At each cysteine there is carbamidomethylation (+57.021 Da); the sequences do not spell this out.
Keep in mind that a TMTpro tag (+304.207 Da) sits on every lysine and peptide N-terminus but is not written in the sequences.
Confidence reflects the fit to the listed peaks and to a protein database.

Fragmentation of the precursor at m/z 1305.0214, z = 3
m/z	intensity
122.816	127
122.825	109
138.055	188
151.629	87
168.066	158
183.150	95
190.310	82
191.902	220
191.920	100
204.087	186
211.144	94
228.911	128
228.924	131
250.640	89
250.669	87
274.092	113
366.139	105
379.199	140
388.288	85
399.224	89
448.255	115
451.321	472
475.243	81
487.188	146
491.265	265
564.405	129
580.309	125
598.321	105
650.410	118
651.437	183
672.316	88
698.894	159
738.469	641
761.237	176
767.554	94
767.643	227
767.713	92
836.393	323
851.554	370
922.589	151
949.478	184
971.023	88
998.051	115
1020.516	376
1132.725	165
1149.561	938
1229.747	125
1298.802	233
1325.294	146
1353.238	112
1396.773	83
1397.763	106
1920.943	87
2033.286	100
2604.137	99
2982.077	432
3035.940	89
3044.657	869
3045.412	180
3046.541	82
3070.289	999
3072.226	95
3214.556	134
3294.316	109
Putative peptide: SEAEDLAEPLSSTEGVPTLSQAPS[Phospho]PLAISSIK
Estimated confidence: 90%
Mods: phosphorylation on S24
Calculated monoisotopic mass: 3912.0154 Da
Precursor mass error: +6.9 ppm
Explained intensity: 37%
Cleavages seen: 12 of 31
Ions assigned: 399.22 [internal PTLS] | 451.32 [y(1)] | 564.41 [y(2)] | 598.32 [internal PTLSQA] | 651.44 [y(3)] | 698.89 [y(10)++] | 738.47 [y(4)] | 836.39 [b(5)] | 851.55 [y(5)] | 922.59 [y(6)] | 949.48 [b(6)] | 1020.52 [b(7)] | 1132.73 [y(8)] | 1149.56 [b(8)] | 1298.80 [y(10)-H3PO4] | 1396.77 [y(10)]

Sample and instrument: Species sampled: Mus musculus. Cleaved with trypsin. These are HCD spectra acquired on Orbitrap Fusion.